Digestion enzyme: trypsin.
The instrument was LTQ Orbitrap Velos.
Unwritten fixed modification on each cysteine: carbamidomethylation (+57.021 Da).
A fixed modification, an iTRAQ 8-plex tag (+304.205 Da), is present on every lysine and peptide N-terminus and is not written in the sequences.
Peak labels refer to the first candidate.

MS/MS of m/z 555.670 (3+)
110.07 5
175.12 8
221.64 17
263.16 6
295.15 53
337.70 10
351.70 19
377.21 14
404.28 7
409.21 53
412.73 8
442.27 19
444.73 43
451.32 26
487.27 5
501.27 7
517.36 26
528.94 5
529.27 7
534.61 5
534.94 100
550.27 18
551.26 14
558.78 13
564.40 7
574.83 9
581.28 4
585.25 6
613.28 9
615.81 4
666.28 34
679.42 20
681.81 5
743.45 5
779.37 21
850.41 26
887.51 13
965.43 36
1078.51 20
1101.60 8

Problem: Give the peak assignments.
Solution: y1 +K at 451.32 | y2 +I at 564.40 | y3 +D at 679.42 | y8^2+ at 574.83 | b1 +V at 404.28 | b2 +I at 517.36 | b4 +PE at 743.45 | b6 +SG at 887.51 | b8 +VD at 1101.60

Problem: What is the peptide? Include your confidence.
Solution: VIPESGVDIK - 99%

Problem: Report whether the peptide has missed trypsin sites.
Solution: None were missed.

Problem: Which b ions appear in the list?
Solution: b1, b2, b4, b6 and b8.

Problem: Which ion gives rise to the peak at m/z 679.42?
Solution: Peak m/z 679.42 -> y3: the last 3 residues (DIK), charge 1+.

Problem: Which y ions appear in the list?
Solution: y1, y2, y3 and y8.